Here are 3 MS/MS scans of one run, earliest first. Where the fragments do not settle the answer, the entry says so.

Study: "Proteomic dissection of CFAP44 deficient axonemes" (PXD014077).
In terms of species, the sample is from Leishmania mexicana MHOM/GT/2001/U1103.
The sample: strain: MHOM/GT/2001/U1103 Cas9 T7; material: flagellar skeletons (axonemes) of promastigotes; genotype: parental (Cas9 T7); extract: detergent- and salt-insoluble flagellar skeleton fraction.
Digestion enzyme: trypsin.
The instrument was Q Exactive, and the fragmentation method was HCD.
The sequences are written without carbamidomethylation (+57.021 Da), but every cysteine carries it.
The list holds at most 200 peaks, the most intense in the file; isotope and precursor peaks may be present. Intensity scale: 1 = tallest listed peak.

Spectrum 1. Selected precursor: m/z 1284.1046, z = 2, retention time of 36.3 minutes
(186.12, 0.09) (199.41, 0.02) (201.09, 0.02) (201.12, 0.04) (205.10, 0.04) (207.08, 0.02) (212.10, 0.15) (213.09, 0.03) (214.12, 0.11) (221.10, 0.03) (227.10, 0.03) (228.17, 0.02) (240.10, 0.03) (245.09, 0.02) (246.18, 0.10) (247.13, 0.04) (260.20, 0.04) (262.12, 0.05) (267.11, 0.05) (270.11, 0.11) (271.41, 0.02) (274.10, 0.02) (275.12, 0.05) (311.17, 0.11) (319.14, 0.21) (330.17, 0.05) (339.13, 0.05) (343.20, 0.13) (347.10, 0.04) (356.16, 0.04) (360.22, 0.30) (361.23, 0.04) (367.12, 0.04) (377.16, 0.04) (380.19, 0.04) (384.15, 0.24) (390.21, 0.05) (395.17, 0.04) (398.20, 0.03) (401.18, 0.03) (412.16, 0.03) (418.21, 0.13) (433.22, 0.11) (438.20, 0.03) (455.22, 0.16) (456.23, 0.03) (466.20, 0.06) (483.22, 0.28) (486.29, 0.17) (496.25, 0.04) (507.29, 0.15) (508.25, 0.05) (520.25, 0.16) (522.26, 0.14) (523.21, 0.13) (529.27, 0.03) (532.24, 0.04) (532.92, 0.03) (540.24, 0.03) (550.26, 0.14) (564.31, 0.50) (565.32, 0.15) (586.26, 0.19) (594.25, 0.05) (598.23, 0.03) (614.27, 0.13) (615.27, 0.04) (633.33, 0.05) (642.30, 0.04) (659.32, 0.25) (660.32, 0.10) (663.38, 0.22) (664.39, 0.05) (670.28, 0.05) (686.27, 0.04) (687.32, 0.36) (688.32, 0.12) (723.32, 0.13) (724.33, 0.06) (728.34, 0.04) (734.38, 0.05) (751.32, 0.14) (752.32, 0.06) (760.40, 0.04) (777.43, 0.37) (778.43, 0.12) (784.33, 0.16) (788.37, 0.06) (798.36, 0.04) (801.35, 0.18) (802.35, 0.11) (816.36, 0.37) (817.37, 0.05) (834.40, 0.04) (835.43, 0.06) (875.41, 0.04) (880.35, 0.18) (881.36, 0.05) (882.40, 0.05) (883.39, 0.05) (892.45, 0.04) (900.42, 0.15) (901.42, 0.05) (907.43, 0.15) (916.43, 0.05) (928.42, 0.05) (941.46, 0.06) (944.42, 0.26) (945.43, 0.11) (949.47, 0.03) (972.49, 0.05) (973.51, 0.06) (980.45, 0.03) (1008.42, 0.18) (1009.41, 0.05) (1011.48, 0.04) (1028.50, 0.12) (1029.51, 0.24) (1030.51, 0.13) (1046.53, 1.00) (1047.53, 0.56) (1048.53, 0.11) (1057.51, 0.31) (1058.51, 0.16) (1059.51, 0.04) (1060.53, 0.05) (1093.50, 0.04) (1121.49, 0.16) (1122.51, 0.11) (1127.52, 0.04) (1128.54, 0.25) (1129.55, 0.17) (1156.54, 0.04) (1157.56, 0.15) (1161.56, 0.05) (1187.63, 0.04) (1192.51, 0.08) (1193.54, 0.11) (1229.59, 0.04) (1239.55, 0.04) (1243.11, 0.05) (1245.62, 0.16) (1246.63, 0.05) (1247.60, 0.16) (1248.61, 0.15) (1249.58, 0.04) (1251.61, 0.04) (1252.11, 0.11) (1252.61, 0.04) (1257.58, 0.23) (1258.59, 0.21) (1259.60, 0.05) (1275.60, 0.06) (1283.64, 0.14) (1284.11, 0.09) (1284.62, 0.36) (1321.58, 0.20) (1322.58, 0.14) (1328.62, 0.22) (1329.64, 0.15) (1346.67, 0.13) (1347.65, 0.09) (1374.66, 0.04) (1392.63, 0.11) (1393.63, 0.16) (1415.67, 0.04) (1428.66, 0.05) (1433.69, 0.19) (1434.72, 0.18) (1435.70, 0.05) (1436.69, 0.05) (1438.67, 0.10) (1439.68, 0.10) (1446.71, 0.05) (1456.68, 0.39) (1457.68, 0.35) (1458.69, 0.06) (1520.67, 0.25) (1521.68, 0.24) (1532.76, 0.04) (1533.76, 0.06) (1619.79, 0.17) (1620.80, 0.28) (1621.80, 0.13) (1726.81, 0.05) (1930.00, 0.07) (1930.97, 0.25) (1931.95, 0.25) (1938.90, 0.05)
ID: SIEM[+15.9949]HHEQLAEAQPGDNVGFNVK with an M+1 precursor, probability 99%
Matched peaks:
y2	246.18
y3	360.22
y4	507.29
y5	564.31
y6	663.38
y7	777.43
y8	892.45
y9	949.47
y10	1046.53
y12	1245.62
y13	1374.66
b2	201.12
b3	330.17
b5	614.27
b6	751.32
b7	880.35
b8	1008.42
b9	1121.49
b11	1321.58
b12	1392.63
b13	1520.67
y2-H2O	228.17
y3-NH3	343.20
y7-NH3	760.40
y8-NH3	875.41
y10-H2O	1028.50
y10-NH3	1029.51
y11-NH3	1157.56
y14-NH3	1428.66
b5-CH4SO	550.26
b6-CH4SO	687.32
b7-CH4SO	816.36
b8-CH4SO	944.42
b9-CH4SO	1057.51
b10-CH4SO	1128.54
b11-CH4SO	1257.58
b12-CH4SO	1328.62
b13-CH4SO	1456.68
b18-CH4SO	1938.90
a5	586.26
a6	723.32
a9	1093.50
int PGD	270.11
int GFN	319.14
int HEQ-H2O	377.16
int PGDN	384.15
int HEQ	395.17
int NVGF	418.21
int PGDNV	483.22
int HEQL	508.25
int PGDNVG	540.24
y3 isotope	361.23
y5 isotope	565.32
b5 isotope	615.27
y6 isotope	664.39
b6-CH4SO isotope	688.32
a6 isotope	724.33
b6 isotope	752.32
y7 isotope	778.43
b7-CH4SO isotope	817.37
b7 isotope	881.36
b8-CH4SO isotope	945.43
b8 isotope	1009.41
y10-NH3 isotope	1030.51
y10 isotope	1047.53
y10 2nd isotope	1048.53
b9-CH4SO isotope	1058.51
b9-CH4SO 2nd isotope	1059.51
b10-CH4SO isotope	1129.55
y12 isotope	1246.63
b11 isotope	1322.58
b12-CH4SO isotope	1329.64
b12 isotope	1393.63
b13-CH4SO isotope	1457.68
b13-CH4SO 2nd isotope	1458.69
b13 isotope	1521.68

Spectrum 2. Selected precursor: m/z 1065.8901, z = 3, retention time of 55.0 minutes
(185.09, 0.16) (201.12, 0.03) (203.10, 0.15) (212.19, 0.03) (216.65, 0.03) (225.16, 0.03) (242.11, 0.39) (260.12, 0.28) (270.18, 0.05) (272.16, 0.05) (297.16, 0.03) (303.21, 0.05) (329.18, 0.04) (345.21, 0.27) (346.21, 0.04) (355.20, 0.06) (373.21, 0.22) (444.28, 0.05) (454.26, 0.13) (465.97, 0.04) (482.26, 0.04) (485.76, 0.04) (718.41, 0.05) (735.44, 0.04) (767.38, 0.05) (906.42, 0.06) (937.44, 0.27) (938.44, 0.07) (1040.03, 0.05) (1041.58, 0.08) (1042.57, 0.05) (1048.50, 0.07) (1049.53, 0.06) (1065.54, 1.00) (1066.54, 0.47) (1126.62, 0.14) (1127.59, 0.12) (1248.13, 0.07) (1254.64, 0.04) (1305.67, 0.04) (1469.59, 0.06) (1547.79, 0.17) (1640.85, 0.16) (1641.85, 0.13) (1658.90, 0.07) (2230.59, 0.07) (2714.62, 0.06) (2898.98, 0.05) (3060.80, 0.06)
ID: TTGIVLDAGDGVTHTVPIYEGYSLPHAVRR with an M+1 precursor, probability 60%
Matched peaks:
y6	735.44
y20++	1126.62
y23++	1248.13
y24++	1305.67
b2	203.10
b3	260.12
b4	373.21
y6-NH3	718.41
y14-NH3	1640.85
b2-H2O	185.09
b3-H2O	242.11
b4-H2O	355.20
b5-H2O	454.26
b21-H2O++	1040.03
a4	345.21
int VT	201.12
int GIV	270.18
int TGI	272.16
y14-NH3 isotope	1641.85

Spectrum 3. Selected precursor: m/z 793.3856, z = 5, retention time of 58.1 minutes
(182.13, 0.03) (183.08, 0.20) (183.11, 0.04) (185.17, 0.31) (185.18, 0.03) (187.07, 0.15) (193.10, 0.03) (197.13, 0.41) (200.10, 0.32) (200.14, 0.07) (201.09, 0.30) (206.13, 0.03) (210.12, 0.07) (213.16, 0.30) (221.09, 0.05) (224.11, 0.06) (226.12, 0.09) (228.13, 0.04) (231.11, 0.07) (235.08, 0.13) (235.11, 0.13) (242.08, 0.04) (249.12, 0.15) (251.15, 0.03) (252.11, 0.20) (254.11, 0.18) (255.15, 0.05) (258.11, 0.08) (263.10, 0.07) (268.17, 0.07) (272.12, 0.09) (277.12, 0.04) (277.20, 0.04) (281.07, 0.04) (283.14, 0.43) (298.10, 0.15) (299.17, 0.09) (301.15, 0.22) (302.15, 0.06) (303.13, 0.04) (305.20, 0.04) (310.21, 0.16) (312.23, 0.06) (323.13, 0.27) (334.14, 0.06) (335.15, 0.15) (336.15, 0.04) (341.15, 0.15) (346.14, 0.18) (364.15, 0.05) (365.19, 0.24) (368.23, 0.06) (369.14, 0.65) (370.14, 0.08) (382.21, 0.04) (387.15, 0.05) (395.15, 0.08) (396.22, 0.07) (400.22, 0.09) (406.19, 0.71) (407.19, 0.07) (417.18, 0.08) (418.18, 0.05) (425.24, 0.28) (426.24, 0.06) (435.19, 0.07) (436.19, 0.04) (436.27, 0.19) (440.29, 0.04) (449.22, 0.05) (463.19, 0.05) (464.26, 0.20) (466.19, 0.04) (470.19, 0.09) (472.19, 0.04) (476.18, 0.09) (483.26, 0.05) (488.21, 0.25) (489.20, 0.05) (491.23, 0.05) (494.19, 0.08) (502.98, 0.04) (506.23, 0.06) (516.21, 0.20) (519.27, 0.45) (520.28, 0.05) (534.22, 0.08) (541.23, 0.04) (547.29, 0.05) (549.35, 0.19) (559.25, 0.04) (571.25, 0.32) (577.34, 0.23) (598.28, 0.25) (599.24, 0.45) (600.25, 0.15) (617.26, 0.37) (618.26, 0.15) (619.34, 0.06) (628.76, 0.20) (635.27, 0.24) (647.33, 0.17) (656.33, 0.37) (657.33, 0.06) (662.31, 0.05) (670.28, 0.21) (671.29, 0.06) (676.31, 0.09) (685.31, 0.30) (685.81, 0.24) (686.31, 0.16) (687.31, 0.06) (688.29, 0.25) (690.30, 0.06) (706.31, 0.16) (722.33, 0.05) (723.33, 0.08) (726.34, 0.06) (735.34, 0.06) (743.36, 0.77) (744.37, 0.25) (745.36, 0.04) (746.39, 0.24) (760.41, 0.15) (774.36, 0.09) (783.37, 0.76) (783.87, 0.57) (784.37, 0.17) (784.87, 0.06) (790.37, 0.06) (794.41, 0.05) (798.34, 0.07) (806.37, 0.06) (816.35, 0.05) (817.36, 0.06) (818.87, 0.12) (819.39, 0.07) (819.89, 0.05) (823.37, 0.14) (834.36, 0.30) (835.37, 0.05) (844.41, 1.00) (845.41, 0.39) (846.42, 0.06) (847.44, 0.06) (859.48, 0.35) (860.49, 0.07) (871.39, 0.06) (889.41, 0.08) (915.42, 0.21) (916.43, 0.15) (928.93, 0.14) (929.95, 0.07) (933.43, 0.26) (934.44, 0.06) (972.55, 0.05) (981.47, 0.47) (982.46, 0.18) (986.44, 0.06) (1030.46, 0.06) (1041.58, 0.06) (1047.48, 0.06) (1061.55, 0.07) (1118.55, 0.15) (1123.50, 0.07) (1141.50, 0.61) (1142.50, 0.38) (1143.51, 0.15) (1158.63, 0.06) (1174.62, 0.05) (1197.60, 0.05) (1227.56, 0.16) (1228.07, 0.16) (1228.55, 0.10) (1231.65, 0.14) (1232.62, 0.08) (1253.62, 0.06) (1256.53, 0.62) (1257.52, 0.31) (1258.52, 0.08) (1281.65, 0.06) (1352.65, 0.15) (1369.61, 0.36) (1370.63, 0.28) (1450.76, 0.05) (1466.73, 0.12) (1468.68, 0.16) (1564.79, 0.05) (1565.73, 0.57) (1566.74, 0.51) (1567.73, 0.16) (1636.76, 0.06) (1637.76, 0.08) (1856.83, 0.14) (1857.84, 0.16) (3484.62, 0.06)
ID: EAADFTAQVIVLNHPGQISN[+0.9840]GYAPVLDCHTSHIACR, probability 80%; or EAADFTAQVIVLNHPGQ[+0.9840]ISNGYAPVLDCHTSHIACR, probability 5%
Matched peaks, assuming the first:
y2	335.15
y3	406.19
y4	519.27
y5	656.33
y6	743.36
y7	844.41
y8	981.47
y8++	491.23
y9	1141.50
y9++	571.25
y10	1256.53
y10++	628.76
y11	1369.61
y11++	685.31
y12	1468.68
y13	1565.73
y13++	783.37
y14	1636.76
y16++	928.93
y17++	986.44
y22++	1227.56
b2	201.09
b3	272.12
b4	387.15
b5	534.22
b6	635.27
b7	706.31
b8	834.36
b9	933.43
y11-H2O++	676.31
y13-H2O++	774.36
b2-H2O	183.08
b3-H2O	254.11
b4-H2O	369.14
b5-H2O	516.21
b6-H2O	617.26
b7-H2O	688.29
b8-H2O	816.35
b9-H2O	915.42
b14-H2O++	746.39
a5	506.23
a8	806.37
int VI-CO	185.17
int AD	187.07
int GY-CO	193.10
int PV	197.13
int AQ	200.10
int QV-CO	200.14
int VI	213.16
int GY	221.09
int NH-CO	224.11
int QV	228.13
int FT-H2O	231.11
int YA	235.11
int FT	249.12
int HI	251.15
int NH	252.11
int AAD	258.11
int DF	263.10
int APV	268.17
int PGQ	283.14
int CH	298.10
int AQV	299.17
int TAQ	301.15
int PVL	310.21
int VIV	312.23
int ADF	334.14
int DFT-H2O	346.14
int DFT	364.15
int LNH	365.19
int PGQI	396.22
int TAQV	400.22
int PVLD	425.24
int ADFT	435.19
int QVIV	440.29
int VLNH	464.26
int PGQIS	483.26
int PGQISN[+0.9840]	598.28
int PVLDCH	722.33
y2 isotope	336.15
b4-H2O isotope	370.14
y3 isotope	407.19
int PVLD isotope	426.24
y4 isotope	520.28
b6-H2O isotope	618.26
y5 isotope	657.33
y11++ isotope	685.81
y11++ 2nd isotope	686.31
y6 isotope	744.37
y13++ isotope	783.87
y13++ 2nd isotope	784.37
y13++ 3rd isotope	784.87
b8 isotope	835.37
y7 isotope	845.41
y7 2nd isotope	846.42
b9-H2O isotope	916.43
b9 isotope	934.44
y9 isotope	1142.50
y9 2nd isotope	1143.51
y22++ isotope	1228.07
y10 isotope	1257.52
y10 2nd isotope	1258.52
y13 isotope	1566.74
y14 isotope	1637.76